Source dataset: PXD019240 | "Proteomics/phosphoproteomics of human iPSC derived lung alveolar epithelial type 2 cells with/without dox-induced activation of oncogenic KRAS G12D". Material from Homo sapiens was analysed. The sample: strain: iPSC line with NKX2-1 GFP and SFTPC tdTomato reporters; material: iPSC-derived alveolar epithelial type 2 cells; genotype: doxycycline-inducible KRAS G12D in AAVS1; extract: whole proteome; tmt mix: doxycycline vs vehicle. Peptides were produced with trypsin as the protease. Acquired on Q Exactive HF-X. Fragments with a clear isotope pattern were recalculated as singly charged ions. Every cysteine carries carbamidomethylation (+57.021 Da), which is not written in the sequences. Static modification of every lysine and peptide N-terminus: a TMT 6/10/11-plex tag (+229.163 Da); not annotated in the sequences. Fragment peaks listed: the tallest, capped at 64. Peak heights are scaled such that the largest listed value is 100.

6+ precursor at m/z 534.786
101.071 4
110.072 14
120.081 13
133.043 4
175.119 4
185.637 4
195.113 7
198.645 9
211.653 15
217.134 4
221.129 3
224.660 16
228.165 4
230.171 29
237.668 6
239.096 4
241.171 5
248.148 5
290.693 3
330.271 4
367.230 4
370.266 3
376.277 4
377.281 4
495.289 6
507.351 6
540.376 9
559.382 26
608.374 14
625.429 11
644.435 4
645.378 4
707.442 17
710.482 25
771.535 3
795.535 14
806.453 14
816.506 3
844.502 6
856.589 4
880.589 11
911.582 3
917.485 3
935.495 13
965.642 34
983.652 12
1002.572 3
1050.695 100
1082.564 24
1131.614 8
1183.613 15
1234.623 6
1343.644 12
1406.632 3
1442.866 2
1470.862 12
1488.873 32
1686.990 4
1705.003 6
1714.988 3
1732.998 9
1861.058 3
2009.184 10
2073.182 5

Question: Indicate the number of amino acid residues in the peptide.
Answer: It contains 21 residues.

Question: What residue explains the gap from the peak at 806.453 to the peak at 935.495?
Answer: Difference 129.042, in line with glutamate (E) (residue mass 129.043).

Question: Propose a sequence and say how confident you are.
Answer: HQLVHTGEKPFQCTFEGCGKR
Confidence: confident, 99%

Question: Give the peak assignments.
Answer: 101.07 (immonium Q); 110.07 (immonium H); 120.08 (immonium F); 133.04 (immonium C(cam)); 175.12 (y1); 230.17 (cleaved tag); 248.15 (b2(2+)); 367.23 (b1); 495.29 (b2); 608.37 (b3); 645.38 (int. TGEK); 707.44 (b4); 806.45 (y5); 816.51 (a5); 844.50 (b5); 917.49 (y6-H2O); 935.50 (y6); 1002.57 (b7); 1082.56 (y7); 1131.61 (b8); 1183.61 (y8); 1343.64 (y9); 1470.86 (b9-H2O); 1488.87 (b9); 1705.00 (a11); 1714.99 (b11-H2O); 1733.00 (b11); 1861.06 (b12)

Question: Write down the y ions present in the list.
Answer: y1, y5, y6, y7, y8 and y9.

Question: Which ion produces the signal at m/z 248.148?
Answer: The peak at m/z 248.148 is the ion b2(2+), which here means the first 2 residues (HQ), charge 2+.